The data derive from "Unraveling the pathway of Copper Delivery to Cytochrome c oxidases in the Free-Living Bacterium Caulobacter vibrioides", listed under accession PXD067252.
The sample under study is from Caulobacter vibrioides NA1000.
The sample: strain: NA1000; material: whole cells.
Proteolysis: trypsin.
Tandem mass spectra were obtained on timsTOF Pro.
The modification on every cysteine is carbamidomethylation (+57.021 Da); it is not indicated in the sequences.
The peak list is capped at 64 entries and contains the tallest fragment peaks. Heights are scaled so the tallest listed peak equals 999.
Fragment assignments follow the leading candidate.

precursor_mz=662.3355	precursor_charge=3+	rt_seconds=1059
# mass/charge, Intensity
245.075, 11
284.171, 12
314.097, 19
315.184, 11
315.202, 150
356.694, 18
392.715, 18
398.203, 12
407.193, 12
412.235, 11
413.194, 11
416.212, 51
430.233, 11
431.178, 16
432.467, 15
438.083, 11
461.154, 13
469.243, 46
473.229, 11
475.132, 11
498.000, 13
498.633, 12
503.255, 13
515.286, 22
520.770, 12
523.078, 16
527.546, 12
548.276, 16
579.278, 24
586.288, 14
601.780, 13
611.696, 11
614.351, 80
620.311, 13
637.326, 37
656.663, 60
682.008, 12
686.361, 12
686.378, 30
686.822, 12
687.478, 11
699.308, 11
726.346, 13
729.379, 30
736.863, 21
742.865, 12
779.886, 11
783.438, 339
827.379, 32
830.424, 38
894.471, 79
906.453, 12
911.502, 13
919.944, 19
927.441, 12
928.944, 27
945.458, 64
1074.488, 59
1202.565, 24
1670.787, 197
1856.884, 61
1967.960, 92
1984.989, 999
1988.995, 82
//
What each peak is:
m/z 315.202: y3 +PAK
m/z 430.233: y4 +D
m/z 315.184: y6²⁺ +KA
m/z 686.378: y7 +G
m/z 783.438: y8 +P
m/z 911.502: y9 +Q
m/z 520.770: y10²⁺ +E
m/z 1856.884: y18
m/z 928.944: y18²⁺
m/z 416.212: b4
m/z 515.286: b5 +V
m/z 614.351: b6 +V
m/z 729.379: b7 +D
m/z 830.424: b8 +T
m/z 945.458: b9 +D
m/z 473.229: b9²⁺
m/z 1074.488: b10 +E
m/z 1202.565: b11 +Q
m/z 601.780: b11²⁺
m/z 742.865: b14²⁺ +PGK
m/z 1670.787: b16 +AD
m/z 919.944: b18²⁺ +PA
m/z 894.471: y9-NH3
m/z 398.203: b4-H2O
m/z 927.441: b9-H2O
m/z 827.379: b16-NH3²⁺
m/z 656.663: precursor-NH3³⁺
m/z 1984.989: precursor
m/z 245.075: internal DE
m/z 431.178: internal VDTD
m/z 461.154: internal DTDE
m/z 469.243: internal PGKAD
Sequences that fit:
1) KGTEVVDTDEQPGKADPAK: 99%
Mass error: +4.9 ppm; Protein match: Acetyl-CoA acetyltransferase (CCNA_00938, A0A0H3C4Z7); Location: 212-230; Stretches of unproven order: G2-E4, P17-A18